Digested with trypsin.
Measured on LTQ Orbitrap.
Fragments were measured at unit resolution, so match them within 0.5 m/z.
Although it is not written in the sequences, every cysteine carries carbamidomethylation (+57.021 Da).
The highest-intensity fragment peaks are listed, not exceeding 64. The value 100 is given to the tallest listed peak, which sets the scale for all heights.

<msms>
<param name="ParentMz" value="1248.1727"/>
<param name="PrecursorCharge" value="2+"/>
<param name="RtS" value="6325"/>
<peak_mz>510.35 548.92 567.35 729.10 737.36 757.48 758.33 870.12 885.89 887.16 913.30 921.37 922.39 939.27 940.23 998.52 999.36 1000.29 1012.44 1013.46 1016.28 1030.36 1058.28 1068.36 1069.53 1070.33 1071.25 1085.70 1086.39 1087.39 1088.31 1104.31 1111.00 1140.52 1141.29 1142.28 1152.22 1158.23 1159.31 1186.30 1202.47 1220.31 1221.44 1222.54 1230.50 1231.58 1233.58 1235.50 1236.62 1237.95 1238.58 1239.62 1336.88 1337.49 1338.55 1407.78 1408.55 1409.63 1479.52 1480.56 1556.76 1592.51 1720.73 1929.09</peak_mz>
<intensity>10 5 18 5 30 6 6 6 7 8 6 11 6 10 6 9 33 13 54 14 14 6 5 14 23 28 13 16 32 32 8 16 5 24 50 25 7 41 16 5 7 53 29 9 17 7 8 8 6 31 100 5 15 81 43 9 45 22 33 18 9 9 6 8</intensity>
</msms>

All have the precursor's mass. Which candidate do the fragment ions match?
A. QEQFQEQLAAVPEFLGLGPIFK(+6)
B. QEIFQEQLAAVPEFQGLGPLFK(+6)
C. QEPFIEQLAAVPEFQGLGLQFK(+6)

B
The matched b and y ions number 4 for A, 15 for B and 1 for C.

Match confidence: almost certain
Matched peaks: 510.35 is y(4); 567.35 is y(5); 737.36 is y(7); 758.33 is b(6)-NH3; 999.36 is b(8)-NH3; 1000.29 is b(8)-NH3+i; 1012.44 is y(9); 1013.46 is y(9)+i; 1016.28 is b(8); 1069.53 is b(9)-H2O; 1070.33 is b(9)-NH3; 1071.25 is b(9)-NH3+i; 1140.52 is b(10)-H2O; 1141.29 is y(10) or b(10)-NH3; 1158.23 is b(10); 1159.31 is b(10)+i; 1238.58 is y(11); 1239.62 is y(11)+i; 1337.49 is y(12); 1338.55 is y(12)+i; 1408.55 is y(13); 1409.63 is y(13)+i; 1479.52 is y(14); 1480.56 is y(14)+i; 1592.51 is y(15); 1720.73 is y(16)